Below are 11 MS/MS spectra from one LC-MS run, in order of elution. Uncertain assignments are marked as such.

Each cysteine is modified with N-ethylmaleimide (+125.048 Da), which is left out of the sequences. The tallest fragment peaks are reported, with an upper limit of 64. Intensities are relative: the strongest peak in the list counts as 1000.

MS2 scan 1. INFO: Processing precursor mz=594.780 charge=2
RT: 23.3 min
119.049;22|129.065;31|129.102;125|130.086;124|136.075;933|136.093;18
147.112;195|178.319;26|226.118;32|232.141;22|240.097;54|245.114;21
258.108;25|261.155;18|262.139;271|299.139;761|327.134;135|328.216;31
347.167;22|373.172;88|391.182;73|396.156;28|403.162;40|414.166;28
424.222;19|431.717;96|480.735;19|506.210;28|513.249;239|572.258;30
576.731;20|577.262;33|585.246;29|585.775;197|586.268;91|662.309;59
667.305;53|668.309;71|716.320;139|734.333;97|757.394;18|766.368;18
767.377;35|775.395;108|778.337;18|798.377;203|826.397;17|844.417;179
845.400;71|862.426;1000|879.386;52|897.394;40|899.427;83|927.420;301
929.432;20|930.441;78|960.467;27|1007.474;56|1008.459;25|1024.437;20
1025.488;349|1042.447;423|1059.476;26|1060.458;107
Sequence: YYSIRDEDK
Estimated probability: 0.99
Other possibilities: none in contention
Bond coverage: 8 of 8
Stretches of unproven order: none
Ion assignments:
129.10,y(1)-H2O
130.09,y(1)-NH3
136.08,Imm-Y
147.11,y(1)
245.11,y(2)-NH3
262.14,y(2)
299.14,a(2)
327.13,b(2)
373.17,y(3)-H2O
391.18,y(3)
396.16,b(3)-H2O
414.17,b(3)
431.72,y(7)^2+
506.21,y(4)
513.25,y(8)^2+
585.78,precursor-H2O^2+
586.27,precursor-NH3^2+
662.31,y(5)
775.40,y(6)
798.38,b(6)
844.42,y(7)-H2O
845.40,y(7)-NH3
862.43,y(7)
899.43,a(7)
927.42,b(7)
1007.47,y(8)-H2O
1008.46,y(8)-NH3
1024.44,b(8)-H2O
1025.49,y(8)
1042.45,b(8)

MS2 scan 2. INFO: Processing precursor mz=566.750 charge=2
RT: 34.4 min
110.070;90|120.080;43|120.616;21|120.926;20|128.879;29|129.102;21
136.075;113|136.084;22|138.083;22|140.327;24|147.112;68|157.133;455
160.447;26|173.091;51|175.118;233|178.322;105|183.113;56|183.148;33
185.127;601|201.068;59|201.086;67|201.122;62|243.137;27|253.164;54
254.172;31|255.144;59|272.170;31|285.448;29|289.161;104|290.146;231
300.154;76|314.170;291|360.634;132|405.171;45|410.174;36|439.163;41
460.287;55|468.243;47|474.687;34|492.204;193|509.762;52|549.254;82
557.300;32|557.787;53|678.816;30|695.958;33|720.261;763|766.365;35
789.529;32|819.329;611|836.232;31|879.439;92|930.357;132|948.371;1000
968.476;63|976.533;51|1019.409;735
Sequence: IAEVCSDDR
Estimated probability: 0.99
Other possibilities: none in contention
Bond coverage: 8 of 8
Stretches of unproven order: none
Ion assignments:
157.13,a(2)
173.09,int(AE-CO)
175.12,y(1)
185.13,b(2)
201.09,int(AE)
290.15,y(2)
300.15,int(AEV)
314.17,b(3)
360.63,y(5)^2+
405.17,y(3)
474.69,y(7)^2+
492.20,y(4)
720.26,y(5)
819.33,y(6)
930.36,y(7)-H2O
948.37,y(7)
1019.41,y(8)

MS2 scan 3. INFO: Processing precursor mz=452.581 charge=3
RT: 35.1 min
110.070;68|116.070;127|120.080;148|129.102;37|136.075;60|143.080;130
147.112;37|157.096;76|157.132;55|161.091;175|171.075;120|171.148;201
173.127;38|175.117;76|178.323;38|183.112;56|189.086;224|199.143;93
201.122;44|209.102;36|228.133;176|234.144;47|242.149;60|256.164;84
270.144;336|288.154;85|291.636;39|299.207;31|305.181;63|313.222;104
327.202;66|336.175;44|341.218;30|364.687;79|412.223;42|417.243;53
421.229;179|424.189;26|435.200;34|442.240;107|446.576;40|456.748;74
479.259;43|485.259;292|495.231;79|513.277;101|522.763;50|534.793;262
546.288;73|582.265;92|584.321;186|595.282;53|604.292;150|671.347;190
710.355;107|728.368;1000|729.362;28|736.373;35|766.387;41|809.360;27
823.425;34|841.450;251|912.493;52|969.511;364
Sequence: STVVGAIGSAAHASK
Estimated probability: 0.99
Other possibilities: none in contention
Bond coverage: 12 of 14
Stretches of unproven order: S1-T2, S9-A10
Ion assignments:
110.07,Imm-H
129.10,y(1)-H2O
143.08,int(AA)
147.11,y(1)
157.10,int(VG)
161.09,a(2)
171.08,b(2)-H2O
171.15,int(VV-CO)
173.13,int(TV-CO)
183.11,int(TV-H2O)
189.09,b(2)
199.14,int(VV)
201.12,int(TV)
209.10,int(AH)
228.13,int(VGA)
234.14,y(2)
242.15,int(GAI)
256.16,int(VVG)
270.14,b(3)-H2O
288.15,b(3)
305.18,y(3)
327.20,int(VVGA)
336.18,y(7)^2+
341.22,int(VGAI)
364.69,y(8)^2+
412.22,y(9)-H2O^2+
421.23,y(9)^2+
442.24,y(4)
446.58,precursor-H2O^3+
456.75,y(10)^2+
485.26,y(11)^2+
513.28,y(5)
534.79,y(12)^2+
671.35,y(7)
710.36,y(8)-H2O
728.37,y(8)
841.45,y(9)
912.49,y(10)
969.51,y(11)

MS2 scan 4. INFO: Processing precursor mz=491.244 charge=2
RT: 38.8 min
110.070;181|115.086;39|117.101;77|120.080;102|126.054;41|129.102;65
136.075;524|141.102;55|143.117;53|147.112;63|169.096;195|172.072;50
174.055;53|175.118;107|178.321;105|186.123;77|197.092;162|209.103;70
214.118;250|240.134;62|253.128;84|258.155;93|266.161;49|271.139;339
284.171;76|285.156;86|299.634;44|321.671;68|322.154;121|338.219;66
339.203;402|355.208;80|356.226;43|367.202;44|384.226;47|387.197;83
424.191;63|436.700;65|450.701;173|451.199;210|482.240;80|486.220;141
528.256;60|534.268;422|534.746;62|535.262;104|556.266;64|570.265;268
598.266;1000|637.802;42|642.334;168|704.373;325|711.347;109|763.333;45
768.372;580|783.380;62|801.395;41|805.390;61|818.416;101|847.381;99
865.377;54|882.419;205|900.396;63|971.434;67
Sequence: VNGIFEM[+15.9949]R
Estimated probability: 0.99
Other possibilities: none in contention
Bond coverage: 7 of 7
Stretches of unproven order: none
Ion assignments:
120.08,Imm-F
172.07,int(NG)
175.12,y(1)
186.12,a(2)
197.09,b(2)-NH3
214.12,b(2)
253.13,b(3)-H2O
258.16,y(2)-CH4SO
271.14,b(3)
285.16,int(NGI)
299.63,y(4)^2+
322.15,y(2)
356.23,a(4)
367.20,b(4)-NH3
384.23,b(4)
387.20,y(3)-CH4SO
451.20,y(3)
482.24,precursor-H2O^2+
534.27,y(4)-CH4SO
598.27,y(4)
642.33,b(6)-H2O
704.37,y(6)-CH4SO
711.35,y(5)
768.37,y(6)
818.42,y(7)-CH4SO
865.38,y(7)-NH3
882.42,y(7)

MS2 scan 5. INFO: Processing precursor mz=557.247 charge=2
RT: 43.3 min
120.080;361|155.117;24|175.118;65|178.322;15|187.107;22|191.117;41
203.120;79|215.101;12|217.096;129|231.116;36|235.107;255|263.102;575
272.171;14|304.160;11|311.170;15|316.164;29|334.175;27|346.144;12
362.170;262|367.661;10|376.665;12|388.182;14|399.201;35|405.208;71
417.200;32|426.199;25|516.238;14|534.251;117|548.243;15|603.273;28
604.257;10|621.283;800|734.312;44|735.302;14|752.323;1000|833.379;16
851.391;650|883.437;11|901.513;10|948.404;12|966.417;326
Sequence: FDVMSETER
Estimated probability: 0.99
Other possibilities: none in contention
Bond coverage: 8 of 8
Protein match: FGENESH: predicted gene_16.117 protein (SEY1, A0A0K3CRV0)
Stretches of unproven order: none
Ion assignments:
120.08,Imm-F
175.12,y(1)
187.11,int(DV-CO)
203.12,int(VM-CO)
215.10,int(DV)
231.12,int(VM)
235.11,a(2)
263.10,b(2)
304.16,y(2)
334.18,a(3)
346.14,int(DVM)
362.17,b(3)
367.66,y(6)-H2O^2+
376.67,y(6)^2+
388.18,y(3)-NH3
405.21,y(3)
426.20,y(7)^2+
516.24,y(4)-H2O
534.25,y(4)
548.24,precursor-H2O^2+
603.27,y(5)-H2O
604.26,y(5)-NH3
621.28,y(5)
734.31,y(6)-H2O
735.30,y(6)-NH3
752.32,y(6)
833.38,y(7)-H2O
851.39,y(7)
948.40,y(8)-H2O
966.42,y(8)

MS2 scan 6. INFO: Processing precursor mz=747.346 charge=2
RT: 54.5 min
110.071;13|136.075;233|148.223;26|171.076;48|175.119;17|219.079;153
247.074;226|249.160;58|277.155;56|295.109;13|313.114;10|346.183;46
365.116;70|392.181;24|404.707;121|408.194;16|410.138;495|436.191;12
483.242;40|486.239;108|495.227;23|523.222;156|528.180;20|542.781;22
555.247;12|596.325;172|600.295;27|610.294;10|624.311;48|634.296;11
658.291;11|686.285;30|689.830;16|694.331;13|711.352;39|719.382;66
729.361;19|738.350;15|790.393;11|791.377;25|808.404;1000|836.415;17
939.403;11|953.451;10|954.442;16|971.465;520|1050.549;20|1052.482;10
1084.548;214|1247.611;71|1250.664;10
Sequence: DMYLYPDLHGNR
Estimated probability: 0.99
Other possibilities: none in contention
Bond coverage: 10 of 11
Stretches of unproven order: G10-N11
Ion assignments:
110.07,Imm-H
136.08,Imm-Y
175.12,y(1)
219.08,a(2)
247.07,b(2)
249.16,int(YL-CO)
277.16,int(YL)
295.11,int(MY)
346.18,y(3)
404.71,y(7)^2+
408.19,int(MYL)
410.14,b(3)
483.24,y(4)
486.24,y(8)^2+
495.23,a(4)
523.22,b(4)
542.78,y(9)^2+
596.33,y(5)
624.31,y(10)^2+
634.30,int(PDLHGN)
658.29,a(5)
686.29,b(5)
689.83,y(11)^2+
694.33,y(6)-NH3
711.35,y(6)
790.39,y(7)-H2O
791.38,y(7)-NH3
808.40,y(7)
953.45,y(8)-H2O
954.44,y(8)-NH3
971.47,y(8)
1084.55,y(9)
1247.61,y(10)

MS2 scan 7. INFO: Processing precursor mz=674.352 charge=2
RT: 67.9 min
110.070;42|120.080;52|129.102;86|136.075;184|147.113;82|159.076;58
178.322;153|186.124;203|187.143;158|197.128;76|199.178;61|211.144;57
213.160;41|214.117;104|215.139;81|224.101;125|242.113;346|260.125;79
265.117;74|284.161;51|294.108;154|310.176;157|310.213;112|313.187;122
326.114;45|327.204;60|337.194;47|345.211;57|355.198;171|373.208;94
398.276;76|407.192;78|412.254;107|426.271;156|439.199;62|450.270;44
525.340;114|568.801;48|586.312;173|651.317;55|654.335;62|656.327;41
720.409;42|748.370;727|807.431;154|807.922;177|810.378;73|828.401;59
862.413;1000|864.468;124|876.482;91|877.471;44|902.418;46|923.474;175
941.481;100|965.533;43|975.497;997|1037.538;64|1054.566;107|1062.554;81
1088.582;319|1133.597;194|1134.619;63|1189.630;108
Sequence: ASTLLNPCIYK
Estimated probability: 0.99
Other possibilities: none in contention
Bond coverage: 8 of 10
Stretches of unproven order: A1-S2, C8-I9
Ion assignments:
129.10,y(1)-H2O
136.08,Imm-Y
147.11,y(1)
159.08,b(2)
187.14,int(TL-CO)
197.13,int(TL-H2O)
215.14,int(TL)
242.11,b(3)-H2O
260.13,b(3)
310.18,y(2)
345.21,a(4)
355.20,b(4)-H2O
373.21,b(4)
439.20,int(PCI)
586.31,y(9)-H2O^2+
651.32,y(4)
748.37,y(5)
862.41,y(6)
975.50,y(7)
1088.58,y(8)
1189.63,y(9)

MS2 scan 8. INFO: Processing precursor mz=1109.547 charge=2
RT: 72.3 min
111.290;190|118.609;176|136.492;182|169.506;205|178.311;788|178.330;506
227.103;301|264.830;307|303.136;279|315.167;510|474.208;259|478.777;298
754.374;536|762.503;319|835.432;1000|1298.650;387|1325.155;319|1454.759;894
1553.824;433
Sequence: EM[+15.9949]STSLVGVMGFKPPPSAAPAQ
Estimated probability: 0.60
Other possibilities: none in contention
Ion assignments:
315.17,y(3)
835.43,y(9)
1298.65,y(13)
1454.76,y(15)
1553.82,y(16)

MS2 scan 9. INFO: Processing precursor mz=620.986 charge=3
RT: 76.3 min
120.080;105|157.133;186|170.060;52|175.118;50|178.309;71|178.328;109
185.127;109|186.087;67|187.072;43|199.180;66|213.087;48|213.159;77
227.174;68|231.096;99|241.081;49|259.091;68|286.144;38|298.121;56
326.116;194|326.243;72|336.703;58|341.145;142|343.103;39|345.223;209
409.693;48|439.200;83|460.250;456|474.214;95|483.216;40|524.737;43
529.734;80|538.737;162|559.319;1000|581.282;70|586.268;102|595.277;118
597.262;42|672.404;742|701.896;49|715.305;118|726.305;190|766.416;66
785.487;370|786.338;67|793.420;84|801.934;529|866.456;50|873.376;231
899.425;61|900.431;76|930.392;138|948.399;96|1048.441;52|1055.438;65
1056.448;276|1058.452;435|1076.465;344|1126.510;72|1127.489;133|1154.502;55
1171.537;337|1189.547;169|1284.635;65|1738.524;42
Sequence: EEAEREFGQLLVDAVR
Estimated probability: 0.99
Other possibilities: none in contention
Bond coverage: 11 of 15
Stretches of unproven order: R5-G8, A14-V15
Ion assignments:
120.08,Imm-F
175.12,y(1)
186.09,int(GQ)
187.07,int(DA)
199.18,int(LL-CO)
213.16,int(LV)
227.17,int(LL)
231.10,a(2)
241.08,b(2)-H2O
259.09,b(2)
326.24,int(LLV)
336.70,y(6)^2+
345.22,y(3)
460.25,y(4)
529.73,b(9)-H2O^2+
538.74,b(9)^2+
559.32,y(5)
586.27,b(10)-H2O^2+
595.28,b(10)^2+
597.26,b(5)-H2O
672.40,y(6)
701.90,y(12)^2+
726.31,b(6)-H2O
766.42,y(13)^2+
785.49,y(7)
793.42,y(14)-NH3^2+
801.93,y(14)^2+
866.46,y(15)^2+
873.38,b(7)-H2O
930.39,b(8)-H2O
948.40,b(8)
1058.45,b(9)-H2O
1076.47,b(9)
1171.54,b(10)-H2O
1189.55,b(10)
1284.64,b(11)-H2O

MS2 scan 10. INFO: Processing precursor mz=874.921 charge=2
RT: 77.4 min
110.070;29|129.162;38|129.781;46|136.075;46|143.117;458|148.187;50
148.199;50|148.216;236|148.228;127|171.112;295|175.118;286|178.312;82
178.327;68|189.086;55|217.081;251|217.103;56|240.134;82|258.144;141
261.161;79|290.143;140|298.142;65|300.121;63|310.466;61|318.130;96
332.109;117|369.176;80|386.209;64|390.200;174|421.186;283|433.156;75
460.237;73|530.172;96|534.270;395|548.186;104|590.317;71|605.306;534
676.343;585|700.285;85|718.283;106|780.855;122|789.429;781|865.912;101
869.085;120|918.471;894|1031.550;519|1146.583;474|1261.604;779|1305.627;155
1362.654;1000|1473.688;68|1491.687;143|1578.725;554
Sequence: AVSETDDLELAALMDR
Estimated probability: 0.99
Other possibilities: none in contention
Bond coverage: 14 of 15
Stretches of unproven order: A1-V2
Ion assignments:
143.12,a(2)
171.11,b(2)
175.12,y(1)
189.09,int(SE-CO)
217.08,int(SE)
240.13,b(3)-H2O
258.14,b(3)
290.14,y(2)
300.12,int(SET-H2O)
318.13,int(SET)
332.11,int(TDD)
369.18,b(4)-H2O
421.19,y(3)
433.16,int(SETD)
534.27,y(4)
605.31,y(5)
676.34,y(6)
700.29,b(7)-H2O
718.28,b(7)
780.86,y(14)-H2O^2+
789.43,y(7)
865.91,precursor-H2O^2+
918.47,y(8)
1031.55,y(9)
1146.58,y(10)
1261.60,y(11)
1362.65,y(12)
1473.69,y(13)-H2O
1491.69,y(13)
1578.73,y(14)

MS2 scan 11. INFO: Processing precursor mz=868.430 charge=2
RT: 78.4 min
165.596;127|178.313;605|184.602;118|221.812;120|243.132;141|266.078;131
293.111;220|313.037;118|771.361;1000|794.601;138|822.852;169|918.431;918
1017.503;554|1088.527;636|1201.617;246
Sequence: EYLELAVFPGSPEER
Estimated probability: 0.90
Other possibilities: none in contention
Bond coverage: 6 of 14
Stretches of unproven order: E1-Y2, L3-E4, P9-R15
Ion assignments:
243.13,int(LE)
293.11,b(2)
771.36,y(7)
918.43,y(8)
1017.50,y(9)
1088.53,y(10)
1201.62,y(11)

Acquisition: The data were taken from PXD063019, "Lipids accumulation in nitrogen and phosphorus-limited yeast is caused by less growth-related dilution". The study covers Yarrowia lipolytica and Rhodotorula toruloides. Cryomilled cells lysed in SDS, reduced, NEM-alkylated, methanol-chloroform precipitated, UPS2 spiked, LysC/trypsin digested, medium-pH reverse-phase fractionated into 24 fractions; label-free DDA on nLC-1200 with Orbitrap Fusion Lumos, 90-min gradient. Experimental condition: strain: IFO0880; material: cells; method: label-free data-dependent acquisition, Orbitrap Fusion Lumos. Digestion of the proteins employed trypsin. Fragmented by HCD.